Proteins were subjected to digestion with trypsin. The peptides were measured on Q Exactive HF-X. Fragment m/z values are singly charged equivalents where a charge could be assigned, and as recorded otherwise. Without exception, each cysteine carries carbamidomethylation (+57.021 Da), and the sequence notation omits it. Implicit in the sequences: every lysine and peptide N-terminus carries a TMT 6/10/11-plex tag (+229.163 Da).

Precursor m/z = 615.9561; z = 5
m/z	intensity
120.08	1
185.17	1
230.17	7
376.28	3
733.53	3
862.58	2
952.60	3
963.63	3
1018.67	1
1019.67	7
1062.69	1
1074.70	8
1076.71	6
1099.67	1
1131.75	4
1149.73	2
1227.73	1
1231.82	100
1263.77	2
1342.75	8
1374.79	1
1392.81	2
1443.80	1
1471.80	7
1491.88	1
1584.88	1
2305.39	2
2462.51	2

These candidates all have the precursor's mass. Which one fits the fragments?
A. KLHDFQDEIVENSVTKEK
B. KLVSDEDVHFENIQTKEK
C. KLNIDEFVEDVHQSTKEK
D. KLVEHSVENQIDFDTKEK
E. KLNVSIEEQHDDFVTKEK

A. Series b and y, matched ions: 14 for A, 3 for B, 3 for C, 3 for D and 4 for E.

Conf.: confident, 98%
Matched peaks: b7 at 1342.75 | b8 at 1471.80 | whole tag at 230.17 | b4 at 952.60 | y1 at 376.28 | y4 at 963.63 | y8 at 1392.81 | y7 at 1263.77 | y3 at 862.58 | y6 at 1149.73 | b6 at 1227.73 | b9 at 1584.88 | y5 at 1062.69 | a8 at 1443.80 | b5 at 1099.67 | y9 at 1491.88 | y8-H2O at 1374.79 | imm(F) at 120.08